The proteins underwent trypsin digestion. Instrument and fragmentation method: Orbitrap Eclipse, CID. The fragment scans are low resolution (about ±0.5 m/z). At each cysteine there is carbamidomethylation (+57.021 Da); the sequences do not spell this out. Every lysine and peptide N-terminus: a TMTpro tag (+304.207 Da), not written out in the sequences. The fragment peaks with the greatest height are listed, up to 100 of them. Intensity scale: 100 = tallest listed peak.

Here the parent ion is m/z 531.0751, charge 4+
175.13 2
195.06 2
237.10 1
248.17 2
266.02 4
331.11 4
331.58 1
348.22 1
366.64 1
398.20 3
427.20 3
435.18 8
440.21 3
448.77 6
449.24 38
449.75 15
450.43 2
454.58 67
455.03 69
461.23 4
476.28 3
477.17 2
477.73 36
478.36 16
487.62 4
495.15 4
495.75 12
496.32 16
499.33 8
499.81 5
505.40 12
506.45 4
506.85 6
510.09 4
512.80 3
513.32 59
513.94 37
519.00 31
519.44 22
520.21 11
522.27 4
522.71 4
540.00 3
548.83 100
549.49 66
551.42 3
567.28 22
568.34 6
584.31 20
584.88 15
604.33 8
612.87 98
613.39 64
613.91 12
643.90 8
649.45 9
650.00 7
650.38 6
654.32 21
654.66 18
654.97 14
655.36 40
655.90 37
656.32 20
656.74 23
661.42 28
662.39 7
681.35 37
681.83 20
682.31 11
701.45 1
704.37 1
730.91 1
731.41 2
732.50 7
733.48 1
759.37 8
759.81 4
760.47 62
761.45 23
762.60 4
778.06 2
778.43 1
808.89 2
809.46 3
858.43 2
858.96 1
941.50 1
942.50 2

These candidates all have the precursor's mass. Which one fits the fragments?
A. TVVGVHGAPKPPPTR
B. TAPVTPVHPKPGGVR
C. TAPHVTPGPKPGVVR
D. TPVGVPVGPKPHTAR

TVVGVHGAPKPPPTR (A).

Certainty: very strong, 99%
Assigned peaks:
b6(2+)	449.24
y10(3+)	455.03
b7(2+)	477.73
b2	505.40
b2+i	506.45
b8(2+)	513.32
b10(3+)	519.00
y7(2+)	548.83
y5	567.28
y5+i	568.34
y8(2+)	584.31
b3	604.33
y9(2+)	612.87
b4	661.42
b4+i	662.39
y10(2+)	681.35
y12(2+)	759.37
b5	760.47
b5+i	761.45
b10(2+)	778.06